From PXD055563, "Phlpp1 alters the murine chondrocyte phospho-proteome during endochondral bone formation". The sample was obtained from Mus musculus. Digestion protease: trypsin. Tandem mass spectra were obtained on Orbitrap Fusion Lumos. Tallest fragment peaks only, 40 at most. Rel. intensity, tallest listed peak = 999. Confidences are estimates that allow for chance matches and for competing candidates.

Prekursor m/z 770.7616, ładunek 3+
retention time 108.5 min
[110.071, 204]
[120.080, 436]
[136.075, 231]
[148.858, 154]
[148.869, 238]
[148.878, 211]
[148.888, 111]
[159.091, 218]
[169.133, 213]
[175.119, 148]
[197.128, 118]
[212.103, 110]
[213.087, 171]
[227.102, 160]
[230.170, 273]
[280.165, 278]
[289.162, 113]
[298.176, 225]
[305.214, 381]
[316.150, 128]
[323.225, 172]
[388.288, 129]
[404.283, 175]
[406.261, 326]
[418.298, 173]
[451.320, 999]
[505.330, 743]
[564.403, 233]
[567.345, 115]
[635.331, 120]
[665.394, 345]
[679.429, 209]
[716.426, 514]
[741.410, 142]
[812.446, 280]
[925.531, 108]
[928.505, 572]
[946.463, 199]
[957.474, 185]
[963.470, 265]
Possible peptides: {"[TMTpro]-TVPNPDPVTMFQDIK[TMTpro]": "near certain, 99%"}
Modifications: a TMTpro tag on the N-terminus and a TMTpro tag on K15; Chemical formula: C92[13C]14H170N20[15N]4O30S; Theoretical neutral mass: 2309.2586 Da; Intensity explained: 49%; Bond coverage: 7 of 14; Protein match: Rac GTPase-activating protein 1 (Racgap1, Q9WVM1); Position in protein: 509-523; Termini: one end was not made by the enzyme; Order taken from the database: P3-N4, P5-D6, P7-Q12
Fragment assignments:
ion	m/z
imm(F)	120.080
int(PVT-H2O)	280.165
int(PVT)	298.176
cleaved tag	305.214
b1	406.261
y1	451.320
b2	505.330
y2	564.403
y3	679.429
b4	716.426
b6	928.505